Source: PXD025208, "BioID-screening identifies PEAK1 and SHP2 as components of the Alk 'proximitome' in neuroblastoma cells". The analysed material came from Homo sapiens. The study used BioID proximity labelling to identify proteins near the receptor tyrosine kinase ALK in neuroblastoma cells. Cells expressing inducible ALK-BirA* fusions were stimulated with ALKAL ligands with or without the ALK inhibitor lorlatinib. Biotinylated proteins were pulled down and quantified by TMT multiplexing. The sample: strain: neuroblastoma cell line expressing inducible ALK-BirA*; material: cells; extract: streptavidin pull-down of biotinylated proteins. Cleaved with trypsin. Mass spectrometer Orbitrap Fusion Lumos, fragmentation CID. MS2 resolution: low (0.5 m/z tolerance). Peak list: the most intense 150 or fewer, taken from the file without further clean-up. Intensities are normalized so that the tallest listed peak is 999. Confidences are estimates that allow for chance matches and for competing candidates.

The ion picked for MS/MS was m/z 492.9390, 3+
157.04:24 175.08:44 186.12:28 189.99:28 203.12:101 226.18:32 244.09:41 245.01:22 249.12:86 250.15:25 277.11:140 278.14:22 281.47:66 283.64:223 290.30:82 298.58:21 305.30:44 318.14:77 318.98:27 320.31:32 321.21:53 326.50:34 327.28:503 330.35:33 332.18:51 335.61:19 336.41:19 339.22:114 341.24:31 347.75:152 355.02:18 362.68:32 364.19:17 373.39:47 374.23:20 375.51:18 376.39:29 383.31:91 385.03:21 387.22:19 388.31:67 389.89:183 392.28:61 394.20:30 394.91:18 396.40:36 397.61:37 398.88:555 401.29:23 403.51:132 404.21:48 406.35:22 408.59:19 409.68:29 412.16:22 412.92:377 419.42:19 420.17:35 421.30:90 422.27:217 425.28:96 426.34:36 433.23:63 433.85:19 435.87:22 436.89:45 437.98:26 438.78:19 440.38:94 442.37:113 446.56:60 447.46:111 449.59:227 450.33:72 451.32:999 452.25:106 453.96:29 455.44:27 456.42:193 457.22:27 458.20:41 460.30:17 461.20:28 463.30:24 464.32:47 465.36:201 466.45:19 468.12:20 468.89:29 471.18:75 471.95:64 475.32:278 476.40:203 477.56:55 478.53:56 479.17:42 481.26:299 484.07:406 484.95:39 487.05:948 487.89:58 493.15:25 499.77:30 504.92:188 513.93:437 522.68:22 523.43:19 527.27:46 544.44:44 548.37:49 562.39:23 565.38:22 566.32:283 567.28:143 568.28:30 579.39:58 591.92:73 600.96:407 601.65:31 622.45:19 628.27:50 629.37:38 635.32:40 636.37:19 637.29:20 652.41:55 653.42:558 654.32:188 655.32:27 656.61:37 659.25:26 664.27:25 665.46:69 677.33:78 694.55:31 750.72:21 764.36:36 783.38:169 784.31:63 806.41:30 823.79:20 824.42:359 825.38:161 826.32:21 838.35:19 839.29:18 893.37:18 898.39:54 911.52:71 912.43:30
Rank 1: (tmtpro)-M(ox)LM(ox)AAGDK(tmtpro) (favoured, 65%)
Precursor neutral mass: 1475.795 Da
Annotation: 283.64 = y2(2+) or b2(2+), 347.75 = y4(2+), 383.31 = y5(2+) or b4-H2O(2+), 447.46 = b6-H2O(2+), 451.32 = y1, 456.42 = b6(2+), 487.05 = precursor-H2O(3+), 513.93 = b7(2+), 565.38 = b2, 566.32 = y2, 567.28 = y2 iso1, 783.38 = b4, 784.31 = b4 iso1, 911.52 = b6